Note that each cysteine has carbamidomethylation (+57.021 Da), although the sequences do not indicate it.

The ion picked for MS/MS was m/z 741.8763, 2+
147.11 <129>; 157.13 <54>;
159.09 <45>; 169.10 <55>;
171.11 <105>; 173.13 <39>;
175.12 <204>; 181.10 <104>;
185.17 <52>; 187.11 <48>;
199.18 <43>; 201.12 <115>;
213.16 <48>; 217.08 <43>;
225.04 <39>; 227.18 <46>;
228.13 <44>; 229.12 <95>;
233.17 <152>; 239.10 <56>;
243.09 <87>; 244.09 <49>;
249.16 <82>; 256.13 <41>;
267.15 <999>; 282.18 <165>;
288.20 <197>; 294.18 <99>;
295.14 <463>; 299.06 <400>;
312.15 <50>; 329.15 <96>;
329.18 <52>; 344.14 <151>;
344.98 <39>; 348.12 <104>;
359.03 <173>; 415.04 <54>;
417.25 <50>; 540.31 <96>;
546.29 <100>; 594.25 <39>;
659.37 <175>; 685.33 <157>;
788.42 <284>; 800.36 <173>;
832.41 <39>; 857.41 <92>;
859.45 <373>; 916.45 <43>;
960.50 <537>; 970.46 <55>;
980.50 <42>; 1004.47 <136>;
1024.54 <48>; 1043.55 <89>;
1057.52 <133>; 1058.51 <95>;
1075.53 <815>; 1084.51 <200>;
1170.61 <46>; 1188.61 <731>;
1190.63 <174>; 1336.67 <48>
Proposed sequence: FFIDTAEIEEIR [0.99]
Modifications: none | Elemental formula: C68H103N15O22 | Calculated monoisotopic mass: 1481.7402 Da | Mass error: -1.5 ppm | Bond coverage: 10 of 11 | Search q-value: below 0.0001 | Taxon: Bdellovibrio bacteriovorus | Neutral mass: 1481.738 Da
Labelled peaks: y1 at 175.12, internal ID-CO at 201.12, internal DT at 217.08, internal ID at 229.12, a2 at 267.15, y2 at 288.20, b2 at 295.14, y3 at 417.25, y4 at 546.29, y5 at 659.37, y6 at 788.42, y7 at 859.45, y8 at 960.50, y9-H2O at 1057.52, y9-NH3 at 1058.51, y9 at 1075.53, y10-H2O at 1170.61, y10 at 1188.61

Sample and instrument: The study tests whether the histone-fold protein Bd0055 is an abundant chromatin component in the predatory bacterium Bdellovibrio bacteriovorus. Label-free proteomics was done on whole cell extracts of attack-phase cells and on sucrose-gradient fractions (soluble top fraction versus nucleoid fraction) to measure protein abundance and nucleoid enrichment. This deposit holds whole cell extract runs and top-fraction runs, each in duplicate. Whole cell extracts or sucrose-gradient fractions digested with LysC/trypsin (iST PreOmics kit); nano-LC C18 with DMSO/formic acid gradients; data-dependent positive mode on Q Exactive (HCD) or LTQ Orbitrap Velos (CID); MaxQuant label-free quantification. Sample conditions: organism: Bdellovibrio bacteriovorus; material: cells; extract: whole cell extract; method: Q Exactive, HCD, 120 min gradient. The digestion used trypsin. Fragmentation technique: HCD.